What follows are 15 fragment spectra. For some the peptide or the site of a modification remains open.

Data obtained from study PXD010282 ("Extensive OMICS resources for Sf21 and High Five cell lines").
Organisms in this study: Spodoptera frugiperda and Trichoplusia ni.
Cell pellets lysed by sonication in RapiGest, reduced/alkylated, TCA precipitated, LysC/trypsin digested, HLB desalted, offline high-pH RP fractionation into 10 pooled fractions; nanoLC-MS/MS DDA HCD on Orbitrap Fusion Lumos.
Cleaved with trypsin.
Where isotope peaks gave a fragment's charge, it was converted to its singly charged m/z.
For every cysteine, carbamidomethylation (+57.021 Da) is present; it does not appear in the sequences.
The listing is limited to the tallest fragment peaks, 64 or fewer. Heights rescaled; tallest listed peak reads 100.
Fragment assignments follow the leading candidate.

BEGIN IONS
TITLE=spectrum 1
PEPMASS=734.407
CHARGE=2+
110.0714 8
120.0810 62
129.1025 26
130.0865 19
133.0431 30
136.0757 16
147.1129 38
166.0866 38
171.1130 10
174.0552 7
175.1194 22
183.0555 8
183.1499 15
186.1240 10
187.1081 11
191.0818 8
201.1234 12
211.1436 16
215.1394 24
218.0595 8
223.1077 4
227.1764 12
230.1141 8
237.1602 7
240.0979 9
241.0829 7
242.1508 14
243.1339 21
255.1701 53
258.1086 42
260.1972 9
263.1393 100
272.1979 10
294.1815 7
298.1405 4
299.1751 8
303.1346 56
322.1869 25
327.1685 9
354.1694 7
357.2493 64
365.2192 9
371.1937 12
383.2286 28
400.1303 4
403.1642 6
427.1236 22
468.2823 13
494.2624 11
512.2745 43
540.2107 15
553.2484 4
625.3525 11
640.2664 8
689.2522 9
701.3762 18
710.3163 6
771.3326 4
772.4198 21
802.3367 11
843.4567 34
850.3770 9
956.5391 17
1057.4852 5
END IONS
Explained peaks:
y3: 357.25
b2: 255.17
b4: 512.27
y1: 147.11
y8: 843.46
b3: 383.23
y1-18: 129.10
y7: 772.42
y1-17: 130.09
y6: 701.38
y9: 956.54
y4-17: 468.28
a2: 227.18
internal-LQE: 371.19
b4-18: 494.26
b5: 625.35
y2: 260.20
b3-18: 365.22
internal-AAS: 230.11
b2-18: 237.16
First choice: (fo)-LLQELAASEQPLK
Match confidence: 85%

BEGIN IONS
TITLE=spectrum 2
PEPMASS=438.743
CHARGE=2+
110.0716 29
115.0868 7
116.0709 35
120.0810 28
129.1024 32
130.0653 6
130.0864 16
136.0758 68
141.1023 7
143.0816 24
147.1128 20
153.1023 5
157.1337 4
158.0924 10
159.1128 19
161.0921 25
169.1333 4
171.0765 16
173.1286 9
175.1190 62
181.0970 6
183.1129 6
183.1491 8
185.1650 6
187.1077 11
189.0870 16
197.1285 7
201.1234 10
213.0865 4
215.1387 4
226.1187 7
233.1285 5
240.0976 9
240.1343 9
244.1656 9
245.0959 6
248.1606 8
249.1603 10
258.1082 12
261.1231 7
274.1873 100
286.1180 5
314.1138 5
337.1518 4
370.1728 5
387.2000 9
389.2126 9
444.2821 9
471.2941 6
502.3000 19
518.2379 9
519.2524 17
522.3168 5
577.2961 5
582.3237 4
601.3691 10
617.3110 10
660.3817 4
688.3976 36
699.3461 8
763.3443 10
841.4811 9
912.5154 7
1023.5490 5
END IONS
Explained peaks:
y2: 274.19
y1: 175.12
y6: 688.40
a2: 161.09
y4: 502.30
b2-18: 171.08
b2: 189.09
b3-18: 258.11
y5: 601.37
y1-17: 158.09
y3: 389.21
First choice: STSVLDVR
Match confidence: 99%

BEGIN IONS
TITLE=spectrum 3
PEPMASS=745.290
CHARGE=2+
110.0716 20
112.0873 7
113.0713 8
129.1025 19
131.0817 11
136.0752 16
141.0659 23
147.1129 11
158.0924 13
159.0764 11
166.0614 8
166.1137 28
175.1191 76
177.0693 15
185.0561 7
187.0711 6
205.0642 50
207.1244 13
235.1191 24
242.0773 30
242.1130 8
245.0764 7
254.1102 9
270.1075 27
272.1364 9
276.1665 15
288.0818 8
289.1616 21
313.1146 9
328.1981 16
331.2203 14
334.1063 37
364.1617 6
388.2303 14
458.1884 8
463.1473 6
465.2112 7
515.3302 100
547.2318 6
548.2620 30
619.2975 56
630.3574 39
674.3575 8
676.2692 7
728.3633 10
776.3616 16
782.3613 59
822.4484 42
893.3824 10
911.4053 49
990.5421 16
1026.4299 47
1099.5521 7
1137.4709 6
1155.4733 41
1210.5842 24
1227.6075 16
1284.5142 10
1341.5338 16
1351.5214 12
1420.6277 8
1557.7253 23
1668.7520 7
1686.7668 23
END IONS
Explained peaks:
y1: 175.12
y6: 782.36
y5: 619.30
b2: 205.06
y7: 911.41
y8: 1026.43
y9: 1155.47
b3: 334.11
y4: 548.26
b3-64: 270.11
b2-64: 141.07
y2: 289.16
immonium Y: 136.08
y11: 1341.53
a2: 177.07
y3: 388.23
y1-17: 158.09
internal-GE-28: 159.08
y10: 1284.51
y2-17: 272.14
internal-ED: 245.08
immonium R-17: 112.09
y9-18: 1137.47
internal-GE: 187.07
b4: 463.15
First choice: M(ox)GEEDEYACVNR with an M+1 precursor
Match confidence: 99%

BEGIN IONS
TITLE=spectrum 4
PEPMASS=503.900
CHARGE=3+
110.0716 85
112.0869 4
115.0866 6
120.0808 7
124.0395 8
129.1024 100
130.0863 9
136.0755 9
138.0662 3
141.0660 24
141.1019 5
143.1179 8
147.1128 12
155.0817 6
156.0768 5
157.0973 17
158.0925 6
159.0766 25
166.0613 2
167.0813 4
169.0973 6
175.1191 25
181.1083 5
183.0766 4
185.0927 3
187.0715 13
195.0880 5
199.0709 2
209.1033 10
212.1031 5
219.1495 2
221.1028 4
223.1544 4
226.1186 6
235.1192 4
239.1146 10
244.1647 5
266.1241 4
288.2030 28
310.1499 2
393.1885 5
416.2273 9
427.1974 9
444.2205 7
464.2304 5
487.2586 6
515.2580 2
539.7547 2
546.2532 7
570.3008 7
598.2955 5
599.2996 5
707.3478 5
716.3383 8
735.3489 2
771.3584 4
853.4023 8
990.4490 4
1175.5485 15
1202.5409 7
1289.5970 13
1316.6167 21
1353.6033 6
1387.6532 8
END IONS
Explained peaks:
immonium H: 110.07
y1: 175.12
a2: 157.10
y4: 416.23
y6-64: 570.30
y1-17: 158.09
internal-APG: 226.12
y5: 487.26
internal-GGP: 212.10
b2-18: 167.08
y7: 771.36
immonium R-17: 112.09
b2: 185.09
First choice: (fo)-GVGGPSQQHM(ox)APGSR
Match confidence: 20%
Competing matches: GVGGPS(fo)QQHM(ox)APGSR (15%); GVGGPSQQHM(ox)APGS(fo)R (5%)
Same sequence; the site is what is uncertain.

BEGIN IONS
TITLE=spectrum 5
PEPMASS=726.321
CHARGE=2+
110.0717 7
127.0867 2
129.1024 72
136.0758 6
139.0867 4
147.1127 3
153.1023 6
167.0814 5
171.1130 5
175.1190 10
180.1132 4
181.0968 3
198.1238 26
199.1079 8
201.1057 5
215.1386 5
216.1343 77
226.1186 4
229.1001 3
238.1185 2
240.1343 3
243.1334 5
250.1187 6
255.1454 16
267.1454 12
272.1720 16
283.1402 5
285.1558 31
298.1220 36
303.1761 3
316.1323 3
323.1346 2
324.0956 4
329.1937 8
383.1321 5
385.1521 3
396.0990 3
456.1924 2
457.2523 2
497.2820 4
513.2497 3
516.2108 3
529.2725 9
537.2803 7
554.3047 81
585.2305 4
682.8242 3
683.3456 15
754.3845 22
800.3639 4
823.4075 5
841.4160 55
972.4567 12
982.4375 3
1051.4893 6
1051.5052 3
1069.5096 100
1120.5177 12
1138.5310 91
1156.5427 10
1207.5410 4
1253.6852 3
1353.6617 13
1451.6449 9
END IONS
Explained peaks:
y10: 1069.51
y11-98: 1138.53
y5: 554.30
b2: 216.13
y8: 841.42
internal-PMS-18: 298.12
b3-98: 285.16
b2-18: 198.12
y7: 754.38
y2: 272.17
y2-17: 255.15
y6: 683.35
y9: 972.46
y1: 175.12
p: 1451.64
b2-17: 199.11
y5-17: 537.28
internal-PGQ: 283.14
internal-PM-28: 201.11
y8-18: 823.41
b3: 383.13
internal-QP: 226.12
b8-98: 800.36
internal-PM: 229.10
internal-PMSAE: 516.21
b5-98: 513.25
y10-18: 1051.51
b7^2: 385.15
internal-PMS: 316.13
internal-S(ph)PM: 396.10
y4: 457.25
First choice: SKS(ph)PMSAEPGQPR
Match confidence: 95%

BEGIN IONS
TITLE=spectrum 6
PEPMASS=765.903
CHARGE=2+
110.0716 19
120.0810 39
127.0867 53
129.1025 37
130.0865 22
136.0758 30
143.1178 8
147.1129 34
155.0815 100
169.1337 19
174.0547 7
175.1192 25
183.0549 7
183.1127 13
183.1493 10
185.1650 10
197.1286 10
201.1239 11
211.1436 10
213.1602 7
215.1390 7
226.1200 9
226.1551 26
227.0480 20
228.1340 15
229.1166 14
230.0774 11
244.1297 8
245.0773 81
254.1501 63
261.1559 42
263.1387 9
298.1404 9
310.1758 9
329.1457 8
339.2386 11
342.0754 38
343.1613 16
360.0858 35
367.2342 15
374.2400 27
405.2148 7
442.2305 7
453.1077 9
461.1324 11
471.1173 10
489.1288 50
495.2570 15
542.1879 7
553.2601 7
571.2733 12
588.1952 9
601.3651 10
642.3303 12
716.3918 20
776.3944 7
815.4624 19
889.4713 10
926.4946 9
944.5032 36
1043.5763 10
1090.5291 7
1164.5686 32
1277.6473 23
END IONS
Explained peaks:
y2: 261.16
y1-18: 129.10
y1: 147.11
y3: 374.24
y1-17: 130.09
y6: 716.39
y7: 815.46
b5-18: 495.26
y5: 601.37
y2-17: 244.13
b4: 442.23
First choice: EPKSASDVDQVLNK with an M+1 precursor
Match confidence: 90%
Competing matches: LSTGEIVDDVQINK (5%)
More than one peptide fits the precursor and some of the fragments.

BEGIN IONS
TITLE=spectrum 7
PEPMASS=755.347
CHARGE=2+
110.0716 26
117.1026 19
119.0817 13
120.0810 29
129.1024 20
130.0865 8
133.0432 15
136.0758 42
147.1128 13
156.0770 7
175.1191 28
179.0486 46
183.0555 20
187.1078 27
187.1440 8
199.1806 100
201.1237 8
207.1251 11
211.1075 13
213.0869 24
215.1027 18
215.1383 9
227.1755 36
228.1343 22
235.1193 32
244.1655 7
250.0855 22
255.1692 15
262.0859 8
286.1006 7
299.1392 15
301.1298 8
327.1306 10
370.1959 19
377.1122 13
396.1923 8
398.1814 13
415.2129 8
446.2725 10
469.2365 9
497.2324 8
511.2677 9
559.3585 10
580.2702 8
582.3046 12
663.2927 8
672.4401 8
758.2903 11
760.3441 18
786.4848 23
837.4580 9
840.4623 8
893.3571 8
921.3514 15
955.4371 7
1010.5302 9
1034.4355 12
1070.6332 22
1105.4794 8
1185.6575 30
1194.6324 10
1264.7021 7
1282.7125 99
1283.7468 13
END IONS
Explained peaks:
a2: 199.18
y1: 179.05
immonium Y: 136.08
b2: 227.18
immonium F: 120.08
immonium H: 110.07
y2: 250.09
y6: 760.34
immonium C(cam): 133.04
internal-PHY: 398.18
internal-TCD: 377.11
internal-PHYLA: 582.30
internal-PHYL: 511.27
y5: 663.29
First choice: IITCDFPHYLAC
Match confidence: 75%

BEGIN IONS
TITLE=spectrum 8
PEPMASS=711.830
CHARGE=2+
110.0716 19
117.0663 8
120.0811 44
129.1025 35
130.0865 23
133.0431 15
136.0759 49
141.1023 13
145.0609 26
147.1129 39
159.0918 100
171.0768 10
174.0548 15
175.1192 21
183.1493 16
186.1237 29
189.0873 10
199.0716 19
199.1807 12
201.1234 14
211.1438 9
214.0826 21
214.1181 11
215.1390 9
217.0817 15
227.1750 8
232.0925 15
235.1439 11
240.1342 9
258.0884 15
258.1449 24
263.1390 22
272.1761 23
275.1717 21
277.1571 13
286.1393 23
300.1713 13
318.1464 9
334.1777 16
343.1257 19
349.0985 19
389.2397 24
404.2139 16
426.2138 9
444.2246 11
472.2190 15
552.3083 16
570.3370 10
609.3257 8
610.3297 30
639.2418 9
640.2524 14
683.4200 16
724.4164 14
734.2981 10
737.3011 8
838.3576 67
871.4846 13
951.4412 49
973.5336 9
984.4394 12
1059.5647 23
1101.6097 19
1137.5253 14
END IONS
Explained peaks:
immonium W: 159.09
y7: 838.36
y8: 951.44
y1: 147.11
y1-18: 129.10
a2: 145.06
a3: 258.14
b3: 286.14
y1-17: 130.09
y3: 275.17
y4: 404.21
b4: 472.22
y2-17: 201.12
y9: 1137.53
a4: 444.22
y6-17: 734.30
First choice: GDLWISW(diox)EEGAK
Match confidence: 85%

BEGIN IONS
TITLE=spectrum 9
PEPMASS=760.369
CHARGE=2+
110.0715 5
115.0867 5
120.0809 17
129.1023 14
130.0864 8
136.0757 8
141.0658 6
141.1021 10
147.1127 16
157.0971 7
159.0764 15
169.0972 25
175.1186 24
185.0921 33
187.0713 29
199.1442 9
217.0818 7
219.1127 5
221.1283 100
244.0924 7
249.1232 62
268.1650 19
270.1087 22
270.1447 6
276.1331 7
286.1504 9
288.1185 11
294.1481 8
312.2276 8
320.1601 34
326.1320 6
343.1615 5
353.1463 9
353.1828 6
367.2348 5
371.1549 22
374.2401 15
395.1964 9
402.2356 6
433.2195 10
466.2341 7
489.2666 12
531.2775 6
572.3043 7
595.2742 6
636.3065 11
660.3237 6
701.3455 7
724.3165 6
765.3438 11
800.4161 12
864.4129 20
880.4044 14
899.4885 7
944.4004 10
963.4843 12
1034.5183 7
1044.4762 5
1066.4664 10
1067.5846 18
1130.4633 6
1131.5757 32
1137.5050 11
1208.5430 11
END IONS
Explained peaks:
y10: 1131.58
b2: 187.07
b3-18: 270.11
b4-18: 371.15
y7: 864.41
internal-PAV: 268.17
y1: 147.11
y3: 374.24
a2: 159.08
y1-18: 129.10
y4: 489.27
y7-64: 800.42
y8: 963.48
y6: 765.34
b3: 288.12
y5: 636.31
y1-17: 130.09
y5-64: 572.30
y8-64: 899.49
y9: 1034.52
y6-64: 701.35
internal-TPA: 270.14
internal-PAVV: 367.23
internal-N(deam)NI: 343.16
First choice: GETTPAVVEM(ox)N(deam)NIK
Match confidence: 95%

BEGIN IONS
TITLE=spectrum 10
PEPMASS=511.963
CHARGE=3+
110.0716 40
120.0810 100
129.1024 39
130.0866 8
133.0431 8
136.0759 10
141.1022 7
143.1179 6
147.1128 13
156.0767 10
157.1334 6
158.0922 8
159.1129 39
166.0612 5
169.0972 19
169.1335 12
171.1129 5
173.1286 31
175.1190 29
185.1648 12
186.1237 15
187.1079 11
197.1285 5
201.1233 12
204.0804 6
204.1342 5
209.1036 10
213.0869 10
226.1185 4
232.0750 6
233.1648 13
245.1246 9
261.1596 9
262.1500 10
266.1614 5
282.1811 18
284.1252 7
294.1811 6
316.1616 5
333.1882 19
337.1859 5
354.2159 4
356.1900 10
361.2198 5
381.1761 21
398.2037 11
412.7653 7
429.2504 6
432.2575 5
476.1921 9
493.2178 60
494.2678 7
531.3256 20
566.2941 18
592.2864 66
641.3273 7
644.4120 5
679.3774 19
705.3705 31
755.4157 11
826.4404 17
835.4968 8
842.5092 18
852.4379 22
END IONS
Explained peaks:
immonium H: 110.07
y1: 175.12
y5: 531.33
y8: 842.51
y2: 262.15
y2-17: 245.12
y1-17: 158.09
y3: 361.22
y6: 644.41
First choice: (fo)-VDLAHKPTLGLVSR
Match confidence: 35%

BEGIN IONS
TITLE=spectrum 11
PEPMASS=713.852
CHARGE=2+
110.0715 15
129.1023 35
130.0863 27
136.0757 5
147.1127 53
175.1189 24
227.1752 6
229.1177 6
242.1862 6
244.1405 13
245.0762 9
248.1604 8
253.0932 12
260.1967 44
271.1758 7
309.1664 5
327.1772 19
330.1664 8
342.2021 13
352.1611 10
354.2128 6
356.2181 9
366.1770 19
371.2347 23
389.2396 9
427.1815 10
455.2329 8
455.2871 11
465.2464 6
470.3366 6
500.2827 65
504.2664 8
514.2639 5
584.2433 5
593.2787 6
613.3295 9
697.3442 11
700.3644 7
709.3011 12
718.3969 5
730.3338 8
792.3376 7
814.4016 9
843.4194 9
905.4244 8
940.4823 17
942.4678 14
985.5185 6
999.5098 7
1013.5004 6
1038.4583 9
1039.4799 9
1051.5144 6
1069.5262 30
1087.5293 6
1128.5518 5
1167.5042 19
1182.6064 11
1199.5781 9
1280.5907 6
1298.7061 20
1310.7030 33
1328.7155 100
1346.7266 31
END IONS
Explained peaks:
y1: 147.11
y2: 260.20
y1-18: 129.10
b10-98: 1069.53
y1-17: 130.09
b10: 1167.50
b3-98: 327.18
b9-98: 940.48
b2: 244.14
b6: 709.30
b11-98: 1182.61
y3: 389.24
b9: 1038.46
b4-98: 455.23
internal-TLD: 330.17
y4: 504.27
b8-18: 905.42
b7-18: 792.34
y9-17: 985.52
b11: 1280.59
y2-18: 242.19
y6: 718.40
First choice: RST(ph)QGVTLDEIK
Match confidence: 85%
Competing matches: RS(ph)TQGVTLDEIK (10%)
Same sequence; the site is what is uncertain.

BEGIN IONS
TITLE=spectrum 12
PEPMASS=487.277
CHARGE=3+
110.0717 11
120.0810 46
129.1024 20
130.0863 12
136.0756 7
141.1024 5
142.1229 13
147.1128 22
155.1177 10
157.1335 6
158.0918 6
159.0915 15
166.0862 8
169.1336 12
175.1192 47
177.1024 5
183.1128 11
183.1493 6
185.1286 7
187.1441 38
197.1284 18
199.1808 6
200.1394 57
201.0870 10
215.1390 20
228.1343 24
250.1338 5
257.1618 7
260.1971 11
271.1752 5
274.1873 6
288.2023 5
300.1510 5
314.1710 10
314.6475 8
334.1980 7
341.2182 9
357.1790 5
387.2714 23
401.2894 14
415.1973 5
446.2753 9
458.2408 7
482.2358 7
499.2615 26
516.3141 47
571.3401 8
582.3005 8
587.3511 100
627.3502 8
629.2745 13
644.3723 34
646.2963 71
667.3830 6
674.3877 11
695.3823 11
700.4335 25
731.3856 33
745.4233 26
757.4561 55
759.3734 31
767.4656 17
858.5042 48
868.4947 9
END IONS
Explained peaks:
y5: 587.35
b5: 646.30
y4: 516.31
y1: 175.12
b4: 499.26
y6: 700.43
y3: 387.27
b5-17: 629.27
b6-64: 695.38
internal-LAE: 314.17
b5-18^2: 314.65
b5-64: 582.30
y2-17: 257.16
b4-17: 482.24
y2: 274.19
y1-17: 158.09
b4^2: 250.13
First choice: QRVDM(ox)LLAELVR with an M+1 precursor
Match confidence: 99%

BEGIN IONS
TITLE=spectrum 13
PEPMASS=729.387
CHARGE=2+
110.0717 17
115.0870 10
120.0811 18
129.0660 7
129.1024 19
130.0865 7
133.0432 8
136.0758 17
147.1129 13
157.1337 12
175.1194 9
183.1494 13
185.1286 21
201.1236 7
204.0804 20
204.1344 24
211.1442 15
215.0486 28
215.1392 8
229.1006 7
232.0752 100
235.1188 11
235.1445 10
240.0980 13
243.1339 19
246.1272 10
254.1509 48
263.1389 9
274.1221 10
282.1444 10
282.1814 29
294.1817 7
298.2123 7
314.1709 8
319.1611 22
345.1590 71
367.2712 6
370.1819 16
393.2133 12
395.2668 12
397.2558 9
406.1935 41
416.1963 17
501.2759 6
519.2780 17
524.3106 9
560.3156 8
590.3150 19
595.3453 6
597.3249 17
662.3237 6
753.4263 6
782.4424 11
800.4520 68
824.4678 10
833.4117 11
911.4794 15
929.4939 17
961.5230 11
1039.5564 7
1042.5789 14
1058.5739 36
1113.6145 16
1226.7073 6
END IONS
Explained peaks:
b2: 232.08
b3: 345.16
y8: 800.45
y4: 406.19
internal-PLA: 282.18
y2: 204.13
y3: 319.16
internal-LA: 185.13
a2: 204.08
y1-18: 129.10
internal-LE: 243.13
y6: 590.32
b4: 416.20
y5: 519.28
internal-PLALSN(deam): 597.32
y9: 929.49
y11: 1113.61
internal-PL: 211.14
y9-18: 911.48
y10: 1042.58
y1: 147.11
internal-PL-28: 183.15
internal-PLAL: 395.27
internal-LA-28: 157.13
y8-18: 782.44
internal-CL: 274.12
internal-CL-28: 246.13
internal-LE-28: 215.14
internal-ALE: 314.17
immonium C(cam): 133.04
internal-LAL: 298.21
y1-17: 130.09
internal-LS: 201.12
y12: 1226.71
First choice: ACLALEPLALSN(deam)GK
Match confidence: 99%

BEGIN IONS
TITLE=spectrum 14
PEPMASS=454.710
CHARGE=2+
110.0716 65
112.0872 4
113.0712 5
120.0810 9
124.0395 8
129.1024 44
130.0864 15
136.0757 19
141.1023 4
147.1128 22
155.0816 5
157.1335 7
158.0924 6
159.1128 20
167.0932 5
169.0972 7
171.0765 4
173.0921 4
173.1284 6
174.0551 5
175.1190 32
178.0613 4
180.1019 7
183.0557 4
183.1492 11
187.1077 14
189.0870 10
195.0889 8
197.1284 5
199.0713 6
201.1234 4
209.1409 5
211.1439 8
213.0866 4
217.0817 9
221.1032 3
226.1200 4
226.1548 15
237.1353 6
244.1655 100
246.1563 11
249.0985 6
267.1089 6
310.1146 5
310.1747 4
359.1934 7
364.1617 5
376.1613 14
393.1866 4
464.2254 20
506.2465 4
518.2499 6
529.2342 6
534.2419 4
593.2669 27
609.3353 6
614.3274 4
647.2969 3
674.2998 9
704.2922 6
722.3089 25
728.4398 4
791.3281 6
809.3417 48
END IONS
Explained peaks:
y6: 809.34
y1: 175.12
y4: 593.27
y5: 722.31
a2: 159.11
y3: 464.23
y2-17: 376.16
b2: 187.11
b2-18: 169.10
y5-18: 704.29
y1-17: 158.09
y6-18: 791.33
y2: 393.19
immonium R-17: 112.09
First choice: VSEEAW(diox)R
Match confidence: 90%

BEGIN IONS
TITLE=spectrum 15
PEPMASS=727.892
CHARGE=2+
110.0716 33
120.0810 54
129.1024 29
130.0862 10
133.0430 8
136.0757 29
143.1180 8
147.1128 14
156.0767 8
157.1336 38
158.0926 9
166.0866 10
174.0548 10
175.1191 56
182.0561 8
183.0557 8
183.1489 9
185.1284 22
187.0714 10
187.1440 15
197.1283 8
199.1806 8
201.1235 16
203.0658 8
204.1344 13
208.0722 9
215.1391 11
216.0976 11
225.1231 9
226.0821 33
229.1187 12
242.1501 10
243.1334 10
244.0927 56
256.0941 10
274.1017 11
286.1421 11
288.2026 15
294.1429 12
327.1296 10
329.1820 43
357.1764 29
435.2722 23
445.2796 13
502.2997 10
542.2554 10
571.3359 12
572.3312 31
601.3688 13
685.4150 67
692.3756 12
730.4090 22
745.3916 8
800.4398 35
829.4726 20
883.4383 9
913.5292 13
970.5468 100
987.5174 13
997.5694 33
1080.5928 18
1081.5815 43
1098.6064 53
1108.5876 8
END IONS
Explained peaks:
y8: 970.55
y5: 685.42
b2: 244.09
y1: 175.12
immonium F: 120.08
y9: 1098.61
a3: 329.18
y9-17: 1081.58
y6: 800.44
immonium H: 110.07
b2-18: 226.08
y4: 572.33
b3: 357.18
y3: 435.27
y9-18: 1080.59
internal-LD-28: 201.12
y2: 288.20
y7: 913.53
internal-LD: 229.12
a2: 216.10
internal-GLD: 286.14
internal-IQ: 242.15
b5: 542.26
y1-17: 158.09
First choice: (fo)-TNIQGLDIHFIR
Match confidence: 85%